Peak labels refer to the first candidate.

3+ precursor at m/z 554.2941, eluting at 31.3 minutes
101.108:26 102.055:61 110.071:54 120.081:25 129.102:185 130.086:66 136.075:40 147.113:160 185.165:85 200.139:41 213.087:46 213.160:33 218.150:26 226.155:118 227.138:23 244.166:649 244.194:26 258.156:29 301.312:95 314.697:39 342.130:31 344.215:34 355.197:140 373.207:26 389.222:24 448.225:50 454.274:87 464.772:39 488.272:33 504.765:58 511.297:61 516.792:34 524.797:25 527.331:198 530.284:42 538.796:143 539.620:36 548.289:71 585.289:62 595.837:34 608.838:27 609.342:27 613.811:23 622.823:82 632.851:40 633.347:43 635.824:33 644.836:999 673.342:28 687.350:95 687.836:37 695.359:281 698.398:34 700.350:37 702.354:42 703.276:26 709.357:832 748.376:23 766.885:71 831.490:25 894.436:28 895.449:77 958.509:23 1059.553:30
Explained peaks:
ion	m/z
imm(K)	101.108
imm(E)	102.055
y1-H2O+	129.102
y1-NH3+	130.086
imm(Y)	136.075
y1+	147.113
int. PD	213.087
y2-H2O+	226.155
y2-NH3+	227.138
y2+	244.166
b2+	258.156
b5++	314.697
int. PDE	342.130
y3-H2O+	355.197
y3+	373.207
b4-H2O+	454.274
b8++	488.272
b9-NH3++	530.284
b9++	538.796
parent-H2O+++	548.289
y5+	585.289
b11-H2O++	635.824
b11++	644.836
b6-NH3+	698.398
b12-H2O++	700.350
b12++	709.357
b8-NH3+	958.509
b9-NH3+	1059.553
Top candidate: TRTIRSPYTPDEPK (confidence 0.99)
Modifications: none; Calculated mass: 1659.8580 Da; Error: +1.5 ppm; Cleavages seen: 7 of 13; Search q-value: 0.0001; From protein: Amyloid-beta A4 precursor protein-binding family A member 1 (Apba1, B2RUJ5); Residues: 367-380; Taxon: Mus musculus; Measured neutral mass: 1659.860 Da

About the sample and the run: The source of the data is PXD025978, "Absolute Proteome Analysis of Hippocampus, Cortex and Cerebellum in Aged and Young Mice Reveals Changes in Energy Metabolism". Source organism: Mus musculus. Conditions of this sample: strain: C57BL/10J; extract: SDS lysate, MED FASP LysC and trypsin digest. Digestion enzyme: trypsin. The instrument was Q Exactive HF, and the fragmentation method was HCD.